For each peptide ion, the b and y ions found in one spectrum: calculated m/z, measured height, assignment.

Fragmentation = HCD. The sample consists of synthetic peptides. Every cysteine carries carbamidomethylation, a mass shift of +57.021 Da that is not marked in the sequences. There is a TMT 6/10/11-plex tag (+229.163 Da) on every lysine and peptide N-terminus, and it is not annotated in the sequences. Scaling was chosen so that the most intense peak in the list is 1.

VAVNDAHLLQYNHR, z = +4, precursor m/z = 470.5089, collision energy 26
156.593|0.05 [y2++]
175.119|0.15 [y1+]
213.614|0.05 [y3++]
295.146|0.12 [y4++]
312.178|0.27 [y2+]
329.239|0.15 [b1+]
359.175|0.05 [y5++]
360.861|0.27 [y8+++]
384.540|0.48 [y9+++]
400.276|1.00 [b2+]
415.717|0.10 [y6++]
422.883|0.05 [y10+++]
426.221|0.45 [y3+]
460.897|0.10 [y11+++]
468.759|0.48 [b7++]
472.259|0.25 [y7++]
499.344|0.48 [b3+]
525.301|0.52 [b8++]
540.789|0.50 [y8++]
576.307|0.18 [y9++]
581.843|0.52 [b9++]
589.284|0.48 [y4+]
613.387|0.12 [b4+]
633.821|0.27 [y10++]
645.872|0.48 [b10++]
690.842|0.45 [y11++]
717.343|0.15 [y5+]
727.404|0.10 [b11++]
728.414|0.55 [b5+]
775.895|0.05 [y13++]
784.425|0.05 [b12++]
799.451|0.22 [b6+]
830.427|0.15 [y6+]
943.511|0.08 [y7+]

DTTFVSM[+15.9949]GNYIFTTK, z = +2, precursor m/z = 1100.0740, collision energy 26
376.276|0.33 [y1+]
578.371|0.33 [y3+]
694.361|0.33 [b4+]
725.440|0.67 [y4+]
793.429|1.00 [b5+]

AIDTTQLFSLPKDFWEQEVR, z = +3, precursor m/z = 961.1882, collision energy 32
175.119|0.40 [y1+]
274.187|0.80 [y2+]
301.207|0.40 [b1+]
414.291|0.40 [b2+]
529.318|1.00 [b3+]
531.289|0.40 [y4+]
630.366|0.20 [b4+]
731.414|0.20 [b5+]
781.912|1.00 [y10++]
838.454|0.20 [y11++]
859.472|0.60 [b6+]
945.043|0.80 [b13++]
955.504|0.80 [y13++]
972.556|0.40 [b7+]
993.479|0.60 [y7+]
1177.123|0.40 [y17++]

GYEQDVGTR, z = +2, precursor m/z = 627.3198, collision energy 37
175.119|0.23 [y1+]
276.167|0.02 [y2+]
287.192|0.08 [b1+]
333.188|0.06 [y3+]
432.257|1.00 [y4+]
450.255|0.10 [b2+]
547.283|0.03 [y5+]
579.298|0.18 [b3+]
675.342|0.09 [y6+]
707.356|0.10 [b4+]
804.385|0.05 [y7+]
822.383|0.88 [b5+]
921.452|0.08 [b6+]
967.448|0.03 [y8+]
978.473|0.08 [b7+]

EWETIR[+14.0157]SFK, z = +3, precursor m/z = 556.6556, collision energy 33
359.213|0.31 [b1+]
376.276|0.36 [y1+]
390.750|0.05 [y4++]
447.292|0.08 [y5++]
497.816|0.88 [y6++]
523.344|0.42 [y2+]
529.795|0.25 [b6++]
545.292|0.16 [b2+]
562.337|0.10 [y7++]
573.311|0.10 [b7++]
610.376|1.00 [y3+]
646.845|0.08 [b8++]
655.377|0.59 [y8++]
674.335|0.47 [b3+]
775.382|0.47 [b4+]
888.466|0.25 [b5+]

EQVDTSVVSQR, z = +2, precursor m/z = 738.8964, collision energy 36
175.119|0.36 [y1+]
303.178|0.05 [y2+]
359.213|0.36 [b1+]
390.210|0.09 [y3+]
487.271|0.36 [b2+]
489.278|0.08 [y4+]
586.340|0.19 [b3+]
588.346|0.05 [y5+]
675.378|0.10 [y6+]
701.367|0.64 [b4+]
776.426|1.00 [y7+]
802.414|0.17 [b5+]
889.446|0.55 [b6+]
891.453|0.28 [y8+]
988.515|0.44 [b7+]
990.521|0.23 [y9+]
1087.583|0.30 [b8+]
1118.580|0.36 [y10+]
1174.615|0.09 [b9+]
1302.674|0.17 [b10+]

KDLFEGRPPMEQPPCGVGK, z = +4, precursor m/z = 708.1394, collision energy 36
294.218|0.02 [b1++]
351.731|0.54 [b2++]
375.212|0.04 [y5++]
376.276|0.17 [y1+]
408.273|0.06 [b3++]
423.739|0.27 [y6++]
433.297|0.67 [y2+]
472.265|1.00 [y7++]
481.807|0.06 [b4++]
532.366|0.12 [y3+]
543.978|0.04 [b10+++]
546.329|0.10 [b5++]
574.839|0.02 [b6++]
586.992|0.40 [b11+++]
587.428|0.02 [b1+]
589.387|0.46 [y4+]
629.678|0.60 [b12+++]
652.890|0.12 [b7++]
662.029|0.27 [b13+++]
694.380|0.04 [b14+++]
702.455|0.10 [b2+]
747.724|0.04 [b15+++]
749.418|0.31 [y5+]
763.389|0.04 [y12++]
766.731|0.04 [b16+++]
815.463|0.06 [b10++]
846.471|0.52 [y6+]
869.950|0.04 [y14++]
879.984|0.50 [b11++]
934.471|0.02 [y15++]
943.523|0.25 [y7+]
944.014|0.71 [b12++]
992.540|0.02 [b13++]
1008.006|0.04 [y16++]
1064.548|0.08 [y17++]
1091.650|0.04 [b5+]
1122.061|0.04 [y18++]
1149.592|0.06 [b16++]

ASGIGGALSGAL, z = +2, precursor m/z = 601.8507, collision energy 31
132.102|0.13 [y1+]
203.139|0.11 [y2+]
260.160|0.04 [y3+]
347.193|0.04 [y4+]
445.261|0.02 [b3+]
558.345|0.11 [b4+]
615.366|0.06 [b5+]
672.388|0.27 [b6+]
743.425|1.00 [b7+]
856.509|0.20 [b8+]
943.541|0.12 [b9+]
1000.562|0.08 [b10+]
1071.600|0.03 [b11+]

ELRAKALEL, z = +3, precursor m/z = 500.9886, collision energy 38
132.102|0.25 [y1+]
261.145|0.08 [y2+]
314.703|0.21 [b3++]
359.213|0.59 [b1+]
374.229|0.03 [y3+]
472.297|0.18 [b2+]
515.335|0.41 [y7++]
528.850|0.08 [b5++]
564.369|0.04 [b6++]
571.877|1.00 [y8++]
620.911|0.04 [b7++]
628.398|0.06 [b3+]
685.432|0.04 [b8++]
699.435|0.07 [b4+]
802.524|0.06 [y5+]
873.561|0.11 [y6+]

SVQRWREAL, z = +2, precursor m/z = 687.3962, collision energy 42
132.102|0.24 [y1+]
203.139|0.16 [y2+]
317.202|1.00 [b1+]
332.182|0.05 [y3+]
350.719|0.33 [b4++]
416.271|0.98 [b2+]
443.758|0.09 [b5++]
488.283|0.34 [y4+]
521.809|0.90 [b6++]
529.299|0.09 [y8++]
544.329|0.74 [b3+]
586.330|0.57 [b7++]
621.849|0.69 [b8++]
674.362|0.62 [y5+]
830.463|0.09 [y6+]
886.510|0.19 [b5+]
958.522|0.09 [y7+]
1057.590|0.09 [y8+]

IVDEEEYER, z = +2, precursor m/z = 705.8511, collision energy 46
175.119|1.00 [y1+]
304.162|0.11 [y2+]
343.254|0.53 [b1+]
442.323|0.20 [b2+]
467.225|0.25 [y3+]
557.350|0.67 [b3+]
596.267|0.15 [y4+]
686.392|0.36 [b4+]
725.310|0.10 [y5+]
815.435|0.25 [b5+]
854.353|0.19 [y6+]
944.477|0.08 [b6+]
969.380|0.03 [y7+]
1068.448|0.03 [y8+]